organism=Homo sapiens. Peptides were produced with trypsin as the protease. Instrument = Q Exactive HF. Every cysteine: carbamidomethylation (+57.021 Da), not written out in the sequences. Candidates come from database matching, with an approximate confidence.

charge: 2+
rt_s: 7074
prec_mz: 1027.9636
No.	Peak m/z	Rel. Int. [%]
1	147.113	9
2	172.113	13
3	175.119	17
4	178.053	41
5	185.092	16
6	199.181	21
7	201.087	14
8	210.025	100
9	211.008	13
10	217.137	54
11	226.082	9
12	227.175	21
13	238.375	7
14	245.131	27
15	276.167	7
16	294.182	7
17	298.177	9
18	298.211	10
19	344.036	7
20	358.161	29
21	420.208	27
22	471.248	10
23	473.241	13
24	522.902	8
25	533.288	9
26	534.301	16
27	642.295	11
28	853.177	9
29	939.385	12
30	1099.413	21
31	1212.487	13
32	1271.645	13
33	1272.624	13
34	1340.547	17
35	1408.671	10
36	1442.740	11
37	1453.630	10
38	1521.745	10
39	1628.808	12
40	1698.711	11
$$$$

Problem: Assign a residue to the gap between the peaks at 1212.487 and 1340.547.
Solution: That is a gap of 128.060, so it matches glutamine (Q) (residue mass 128.059).

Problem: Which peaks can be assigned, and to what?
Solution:
147.113: y1 +K
294.182: y2 +F
642.295: y5 +STC
939.385: y7 +CH
1099.413: y8 +C
1212.487: y9 +I
1340.547: y10 +Q
1453.630: y11 +L
245.131: b2 +MI
473.241: b4 +LD
217.137: a2
358.161: internal-LDE
471.248: internal-ILDE

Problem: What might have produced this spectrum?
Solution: MILDELQICCHSTCFK
Conf.: 99%

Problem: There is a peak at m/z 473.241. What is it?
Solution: The ion observed at m/z 473.241 is b4. It represents the first 4 residues (MILD), charge 1+.

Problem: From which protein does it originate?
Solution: Sciellin (SCEL, O95171), residues 634 to 649.